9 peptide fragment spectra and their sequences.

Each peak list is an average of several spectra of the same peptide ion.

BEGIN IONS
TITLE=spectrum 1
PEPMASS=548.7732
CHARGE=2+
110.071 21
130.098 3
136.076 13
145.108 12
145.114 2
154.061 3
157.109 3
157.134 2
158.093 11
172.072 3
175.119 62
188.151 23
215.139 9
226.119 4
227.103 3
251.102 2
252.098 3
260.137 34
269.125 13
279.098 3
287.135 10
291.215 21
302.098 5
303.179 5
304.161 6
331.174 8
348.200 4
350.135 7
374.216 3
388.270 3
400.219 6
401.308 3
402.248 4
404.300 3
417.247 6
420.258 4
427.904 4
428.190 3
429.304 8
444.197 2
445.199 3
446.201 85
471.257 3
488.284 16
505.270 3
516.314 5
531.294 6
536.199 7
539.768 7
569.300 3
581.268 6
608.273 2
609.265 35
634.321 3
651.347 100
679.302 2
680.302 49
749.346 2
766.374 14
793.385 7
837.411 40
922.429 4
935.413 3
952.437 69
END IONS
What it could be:
1. [iTRAQ4plex]-DADYAIER (0.99)
Modified residues: an iTRAQ 4-plex tag on the N-terminus
Cleavages seen: 7 of 7
Labelled peaks: 136.076 imm. Y | 145.108 cleaved tag | 157.109 y1-18 | 158.093 y1-17 | 175.119 y1 | 251.102 internal DY-28 | 260.137 b1 | 279.098 internal DY | 287.135 y2-17 | 303.179 a2 | 304.161 y2 | 331.174 b2 | 350.135 internal ADY | 400.219 y3-17 | 417.247 y3 | 428.190 b3-18 | 446.201 b3 | 471.257 y4-17 | 488.284 y4 | 539.768 parent-18^2+ | 581.268 a4 | 609.265 b4 | 634.321 y5-17 | 651.347 y5 | 680.302 b5 | 749.346 y6-17 | 766.374 y6 | 793.385 b6 | 837.411 y7 | 922.429 b7

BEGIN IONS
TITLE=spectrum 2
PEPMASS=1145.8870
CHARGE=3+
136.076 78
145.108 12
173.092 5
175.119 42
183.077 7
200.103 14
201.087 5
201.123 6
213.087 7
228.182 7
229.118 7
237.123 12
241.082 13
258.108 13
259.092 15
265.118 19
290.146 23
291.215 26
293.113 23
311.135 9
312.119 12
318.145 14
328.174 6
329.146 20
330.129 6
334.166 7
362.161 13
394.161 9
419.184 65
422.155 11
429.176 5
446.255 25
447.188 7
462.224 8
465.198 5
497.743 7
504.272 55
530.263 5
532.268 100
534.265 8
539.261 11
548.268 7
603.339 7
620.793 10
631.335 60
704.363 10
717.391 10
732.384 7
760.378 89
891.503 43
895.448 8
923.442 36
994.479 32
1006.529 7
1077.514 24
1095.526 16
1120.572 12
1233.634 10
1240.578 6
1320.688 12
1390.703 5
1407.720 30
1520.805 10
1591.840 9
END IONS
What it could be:
1. [iTRAQ4plex]-GC[Carbamidomethyl]GIVEYATYEEAQEAISSLNDSK[iTRAQ4plex]LEDR (0.98)
Modified residues: an iTRAQ 4-plex tag on the N-terminus, carbamidomethylation on C2 and an iTRAQ 4-plex tag on K24
Cleavages seen: 17 of 27
Labelled peaks: 136.076 imm. Y | 145.108 cleaved tag | 173.092 internal AT | 175.119 y1 | 183.077 internal EA-18 | 200.103 internal AQ | 201.087 internal EA | 201.123 internal IS | 229.118 internal VE | 237.123 internal TY-28 | 241.082 internal EE-18 | 258.108 internal QE | 259.092 internal EE | 265.118 internal TY | 290.146 y2 | 293.113 internal EY | 311.135 internal EAQ-18 | 312.119 internal EEA-18 | 329.146 internal EAQ | 330.129 internal EEA | 334.166 a2 | 362.161 b2 | 394.161 internal TYE | 419.184 b3 | 422.155 internal YEE | 446.255 y6^2+ | 465.198 internal EYAT | 504.272 a4 | 532.268 b4 | 603.339 a5 | 631.335 b5 | 704.363 y11^2+ | 732.384 a6 | 760.378 b6 | 891.503 y6 | 895.448 a7 | 923.442 b7 | 994.479 b8 | 1006.529 y7 | 1077.514 b9-18 | 1095.526 b9 | 1120.572 y8 | 1240.578 b10-18 | 1320.688 y10 | 1390.703 y11-17 | 1407.720 y11 | 1520.805 y12 | 1591.840 y13

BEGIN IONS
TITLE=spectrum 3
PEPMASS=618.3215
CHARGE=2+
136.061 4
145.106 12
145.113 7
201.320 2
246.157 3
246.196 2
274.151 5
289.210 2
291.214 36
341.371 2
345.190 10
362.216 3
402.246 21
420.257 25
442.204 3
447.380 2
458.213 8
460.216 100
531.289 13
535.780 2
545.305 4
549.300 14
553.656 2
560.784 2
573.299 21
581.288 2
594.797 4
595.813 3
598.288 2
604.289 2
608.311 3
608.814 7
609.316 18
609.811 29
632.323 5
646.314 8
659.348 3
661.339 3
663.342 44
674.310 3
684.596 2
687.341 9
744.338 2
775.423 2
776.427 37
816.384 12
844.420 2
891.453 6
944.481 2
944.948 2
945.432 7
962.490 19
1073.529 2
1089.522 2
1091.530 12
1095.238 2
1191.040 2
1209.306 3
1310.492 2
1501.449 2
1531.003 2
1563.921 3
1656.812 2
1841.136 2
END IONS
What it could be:
1. [iTRAQ4plex]-EADINEEK[iTRAQ4plex] (0.99)
Modified residues: an iTRAQ 4-plex tag on the N-terminus and an iTRAQ 4-plex tag on K8
Cleavages seen: 7 of 7
Labelled peaks: 145.106 cleaved tag | 246.157 a1 | 274.151 b1 | 291.214 y1 | 345.190 b2 | 402.246 y2-18 | 420.257 y2 | 442.204 b3-18 | 460.216 b3 | 531.289 y3-18 | 545.305 a4 | 549.300 y3 | 573.299 b4 | 609.316 parent-18^2+ | 609.811 parent-17^2+ | 646.314 y4-17 | 659.348 a5 | 663.342 y4 | 687.341 b5 | 776.427 y5 | 816.384 b6 | 891.453 y6 | 944.481 y7-18 | 945.432 b7 | 962.490 y7

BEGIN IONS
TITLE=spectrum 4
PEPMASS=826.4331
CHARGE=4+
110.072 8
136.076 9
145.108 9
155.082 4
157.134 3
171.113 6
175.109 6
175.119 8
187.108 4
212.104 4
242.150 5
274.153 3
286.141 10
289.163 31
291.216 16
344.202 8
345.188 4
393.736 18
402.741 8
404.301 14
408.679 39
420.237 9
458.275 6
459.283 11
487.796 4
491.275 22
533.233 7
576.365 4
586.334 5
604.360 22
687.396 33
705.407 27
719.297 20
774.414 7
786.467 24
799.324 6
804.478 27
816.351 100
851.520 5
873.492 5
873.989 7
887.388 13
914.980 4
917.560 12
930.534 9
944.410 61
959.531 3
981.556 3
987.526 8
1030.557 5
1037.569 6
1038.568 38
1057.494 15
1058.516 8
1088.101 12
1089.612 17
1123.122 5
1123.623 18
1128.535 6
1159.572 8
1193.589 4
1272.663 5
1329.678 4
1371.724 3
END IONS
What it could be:
1. [iTRAQ4plex]-FGAALTVLGDVNGDK[iTRAQ4plex]LTDVAIGAPGEEDNR (0.99)
Modified residues: an iTRAQ 4-plex tag on the N-terminus and an iTRAQ 4-plex tag on K15
Cleavages seen: 20 of 29
Labelled peaks: 145.108 cleaved tag | 155.082 internal PG | 171.113 internal LG | 175.119 y1 | 242.150 internal AIG | 286.141 internal LGD | 289.163 y2 | 408.679 y7^2+ | 420.237 b3 | 491.275 b4 | 533.233 y4 | 576.365 a5 | 604.360 b5 | 687.396 b6-18 | 705.407 b6 | 719.297 y6 | 786.467 b7-18 | 799.324 y7-17 | 804.478 b7 | 816.351 y7 | 873.989 b15^2+ | 887.388 y8 | 914.980 y16^2+ | 917.560 b8 | 930.534 b16^2+ | 944.410 y9 | 1038.568 b18^2+ | 1057.494 y10 | 1088.101 b19^2+ | 1089.612 b10 | 1123.623 b20^2+ | 1128.535 y11 | 1193.589 y22^2+

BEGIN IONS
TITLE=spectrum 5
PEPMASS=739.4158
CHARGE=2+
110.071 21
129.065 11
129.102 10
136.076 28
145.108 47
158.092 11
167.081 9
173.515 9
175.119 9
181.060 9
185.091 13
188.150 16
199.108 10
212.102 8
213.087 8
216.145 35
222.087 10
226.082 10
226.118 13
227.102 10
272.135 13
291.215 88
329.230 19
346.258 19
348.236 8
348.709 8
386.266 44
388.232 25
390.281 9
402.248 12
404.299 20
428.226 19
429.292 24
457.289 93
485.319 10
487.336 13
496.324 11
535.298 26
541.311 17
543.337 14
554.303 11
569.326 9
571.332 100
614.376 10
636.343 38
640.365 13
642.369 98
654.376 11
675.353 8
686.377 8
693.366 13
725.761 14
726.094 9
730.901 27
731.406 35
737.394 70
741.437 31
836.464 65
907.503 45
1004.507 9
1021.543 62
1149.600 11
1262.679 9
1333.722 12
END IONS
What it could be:
1. [iTRAQ4plex]-ALQNAVTTFVNR (0.99)
Modified residues: an iTRAQ 4-plex tag on the N-terminus
Cleavages seen: 10 of 11
Labelled peaks: 145.108 cleaved tag | 158.092 y1-17 | 175.119 y1 | 188.150 a1 | 216.145 b1 | 272.135 y2-17 | 329.230 b2 | 388.232 y3 | 429.292 a3 | 457.289 b3 | 535.298 y4 | 543.337 a4 | 554.303 b4-17 | 571.332 b4 | 614.376 a5 | 636.343 y5 | 642.369 b5 | 730.901 parent-17^2+ | 731.406 parent-17^2+ isotope | 737.394 y6 | 741.437 b6 | 836.464 y7 | 907.503 y8 | 1004.507 y9-17 | 1021.543 y9 | 1149.600 y10 | 1262.679 y11

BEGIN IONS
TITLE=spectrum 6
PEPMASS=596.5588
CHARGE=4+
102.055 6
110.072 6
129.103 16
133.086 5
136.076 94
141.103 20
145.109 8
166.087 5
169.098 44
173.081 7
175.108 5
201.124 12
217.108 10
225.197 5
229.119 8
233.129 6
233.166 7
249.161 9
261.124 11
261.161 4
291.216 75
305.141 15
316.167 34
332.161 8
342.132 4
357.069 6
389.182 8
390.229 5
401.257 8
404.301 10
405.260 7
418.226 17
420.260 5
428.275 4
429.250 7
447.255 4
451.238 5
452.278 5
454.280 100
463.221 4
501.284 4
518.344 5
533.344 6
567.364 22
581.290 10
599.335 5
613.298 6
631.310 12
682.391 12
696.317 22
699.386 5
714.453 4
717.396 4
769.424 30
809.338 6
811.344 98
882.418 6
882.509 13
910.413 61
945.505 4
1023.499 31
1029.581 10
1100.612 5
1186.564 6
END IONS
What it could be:
1. [iTRAQ4plex]-C[Carbamidomethyl]IYDDVLYPAFLSDIYK[iTRAQ4plex] (0.99)
Modified residues: an iTRAQ 4-plex tag on the N-terminus, carbamidomethylation on C1 and an iTRAQ 4-plex tag on K17
Cleavages seen: 16 of 16
Labelled peaks: 136.076 imm. Y | 141.103 internal PA-28 | 145.109 cleaved tag | 169.098 internal PA | 201.124 internal LS | 229.119 internal DI | 233.129 internal YP-28 | 233.166 internal FL-28 | 261.124 internal YP | 261.161 internal FL | 291.216 y1 | 305.141 b1 | 316.167 internal PAF | 332.161 internal YPA | 390.229 a2 | 418.226 b2 | 429.250 internal PAFL | 454.280 y2 | 463.221 internal FLSD | 567.364 y3 | 581.290 b3 | 599.335 y9^2+ | 631.310 internal PAFLSD | 682.391 y4 | 696.317 b4 | 769.424 y5 | 811.344 b5 | 882.418 a6 | 882.509 y6 | 910.413 b6 | 1023.499 b7 | 1029.581 y7 | 1100.612 y8 | 1186.564 b8

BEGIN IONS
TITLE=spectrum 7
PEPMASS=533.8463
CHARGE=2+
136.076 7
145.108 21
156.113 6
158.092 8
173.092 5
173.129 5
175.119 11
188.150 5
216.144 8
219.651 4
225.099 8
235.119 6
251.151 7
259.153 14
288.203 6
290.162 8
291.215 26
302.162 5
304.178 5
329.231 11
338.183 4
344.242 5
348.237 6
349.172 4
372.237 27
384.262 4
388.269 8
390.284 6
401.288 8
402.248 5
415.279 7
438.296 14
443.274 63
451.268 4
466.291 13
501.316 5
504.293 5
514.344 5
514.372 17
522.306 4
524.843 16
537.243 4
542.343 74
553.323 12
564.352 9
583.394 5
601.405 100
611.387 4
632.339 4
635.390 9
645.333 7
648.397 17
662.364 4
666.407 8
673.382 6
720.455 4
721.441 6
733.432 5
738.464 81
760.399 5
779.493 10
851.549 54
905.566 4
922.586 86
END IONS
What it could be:
1. [iTRAQ4plex]-ALHSLLLR (0.99)
Modified residues: an iTRAQ 4-plex tag on the N-terminus
Cleavages seen: 7 of 7
Labelled peaks: 145.108 cleaved tag | 158.092 y1-17 | 175.119 y1 | 188.150 a1 | 216.144 b1 | 225.099 internal HS | 251.151 internal LH | 288.203 y2 | 329.231 b2 | 338.183 internal LHS | 384.262 y3-17 | 401.288 y3 | 438.296 a3 | 451.268 internal LHSL | 466.291 b3 | 514.372 y4 | 524.843 parent-18^2+ | 553.323 b4 | 583.394 y5-18 | 601.405 y5 | 648.397 b5-18 | 666.407 b5 | 720.455 y6-18 | 721.441 y6-17 | 738.464 y6 | 779.493 b6 | 851.549 y7

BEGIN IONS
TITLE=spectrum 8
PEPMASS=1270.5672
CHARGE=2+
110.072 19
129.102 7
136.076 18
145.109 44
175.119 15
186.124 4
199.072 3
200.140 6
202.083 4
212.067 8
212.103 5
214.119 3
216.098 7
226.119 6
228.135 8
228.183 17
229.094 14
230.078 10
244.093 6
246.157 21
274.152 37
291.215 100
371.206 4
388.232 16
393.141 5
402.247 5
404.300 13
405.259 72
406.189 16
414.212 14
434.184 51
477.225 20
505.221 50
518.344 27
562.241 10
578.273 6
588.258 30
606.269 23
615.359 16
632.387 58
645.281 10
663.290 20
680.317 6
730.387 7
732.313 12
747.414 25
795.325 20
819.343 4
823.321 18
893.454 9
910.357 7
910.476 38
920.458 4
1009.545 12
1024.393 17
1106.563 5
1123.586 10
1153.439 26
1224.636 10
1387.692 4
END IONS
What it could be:
1. [iTRAQ4plex]-EC[Carbamidomethyl]ATGC[Carbamidomethyl]SNEYTNVYDNLNK[iTRAQ4plex] (0.99)
Modified residues: an iTRAQ 4-plex tag on the N-terminus, carbamidomethylation on C2, carbamidomethylation on C6 and an iTRAQ 4-plex tag on K19
Cleavages seen: 18 of 18
Labelled peaks: 136.076 imm. Y | 145.109 cleaved tag | 186.124 internal NV-28 | 200.140 internal NL-28 | 202.083 internal SN | 214.119 internal NV | 216.098 internal TN | 228.135 internal NL | 230.078 internal DN | 244.093 internal NE | 246.157 a1 | 274.152 b1 | 291.215 y1 | 388.232 y2-17 | 393.141 internal YDN | 405.259 y2 | 406.189 a2 | 434.184 b2 | 477.225 a3 | 505.221 b3 | 518.344 y3 | 578.273 a4 | 588.258 b4-18 | 606.269 b4 | 615.359 y4-17 | 632.387 y4 | 645.281 b5-18 | 663.290 b5 | 730.387 y5-17 | 747.414 y5 | 795.325 a6 | 823.321 b6 | 893.454 y6-17 | 910.357 b7 | 910.476 y6 | 1009.545 y7 | 1024.393 b8 | 1106.563 y8-17 | 1123.586 y8 | 1153.439 b9 | 1224.636 y9 | 1387.692 y10

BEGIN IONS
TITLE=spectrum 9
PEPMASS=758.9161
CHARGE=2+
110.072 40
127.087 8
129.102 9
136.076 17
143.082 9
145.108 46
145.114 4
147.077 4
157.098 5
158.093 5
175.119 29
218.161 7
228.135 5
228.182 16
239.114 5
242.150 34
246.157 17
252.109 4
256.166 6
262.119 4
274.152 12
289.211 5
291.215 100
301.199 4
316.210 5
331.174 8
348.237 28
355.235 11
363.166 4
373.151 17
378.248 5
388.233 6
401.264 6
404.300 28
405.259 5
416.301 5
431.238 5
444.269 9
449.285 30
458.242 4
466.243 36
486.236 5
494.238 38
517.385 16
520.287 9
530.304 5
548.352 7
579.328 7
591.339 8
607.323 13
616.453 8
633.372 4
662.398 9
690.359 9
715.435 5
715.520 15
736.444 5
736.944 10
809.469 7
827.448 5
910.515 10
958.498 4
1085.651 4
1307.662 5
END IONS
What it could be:
1. [iTRAQ4plex]-EGYITFNVTGK[iTRAQ4plex] (0.99)
Modified residues: an iTRAQ 4-plex tag on the N-terminus and an iTRAQ 4-plex tag on K11
Cleavages seen: 10 of 10
Labelled peaks: 136.076 imm. Y | 145.108 cleaved tag | 246.157 a1 | 262.119 internal FN | 274.152 b1 | 291.215 y1 | 331.174 b2 | 348.237 y2 | 363.166 internal TFN | 449.285 y3 | 466.243 a3 | 494.238 b3 | 548.352 y4 | 579.328 a4 | 607.323 b4 | 662.398 y5 | 690.359 b5-18 | 809.469 y6 | 910.515 y7

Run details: Source species: Plasmodium falciparum. Fragmentation method: HCD.